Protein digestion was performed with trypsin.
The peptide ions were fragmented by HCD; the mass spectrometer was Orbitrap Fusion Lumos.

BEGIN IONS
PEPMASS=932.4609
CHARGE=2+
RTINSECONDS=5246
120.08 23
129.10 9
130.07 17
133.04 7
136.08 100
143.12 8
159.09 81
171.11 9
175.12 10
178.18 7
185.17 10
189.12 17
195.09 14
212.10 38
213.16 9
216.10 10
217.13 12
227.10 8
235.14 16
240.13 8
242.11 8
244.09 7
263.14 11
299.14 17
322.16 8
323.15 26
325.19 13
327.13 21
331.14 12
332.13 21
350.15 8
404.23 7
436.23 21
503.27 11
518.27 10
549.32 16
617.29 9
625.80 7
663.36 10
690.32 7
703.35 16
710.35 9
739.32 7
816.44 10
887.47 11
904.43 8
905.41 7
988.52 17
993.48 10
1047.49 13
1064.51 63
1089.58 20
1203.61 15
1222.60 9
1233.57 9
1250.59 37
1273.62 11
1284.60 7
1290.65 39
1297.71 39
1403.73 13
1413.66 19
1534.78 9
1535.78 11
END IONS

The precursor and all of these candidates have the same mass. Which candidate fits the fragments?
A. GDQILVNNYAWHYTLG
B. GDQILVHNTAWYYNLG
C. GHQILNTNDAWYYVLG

Candidate C.

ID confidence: near certain, 99%
Annotation:
  136.08 immonium Y
  159.09 immonium W
  171.11 y2-H2O
  185.17 VL-CO internal
  189.12 y2
  195.09 b2
  213.16 VL internal
  216.10 NT internal
  235.14 YV-CO internal
  263.14 YV internal
  299.14 YY-CO internal
  322.16 WY-CO internal
  323.15 b3
  327.13 YY internal
  350.15 WY internal
  436.23 b4
  549.32 b5
  617.29 b11-NH3++
  625.80 b11++
  663.36 b6
  993.48 b9
  1047.49 b10-NH3
  1064.51 b10
  1222.60 a11
  1233.57 b11-NH3
  1250.59 b11
  1413.66 b12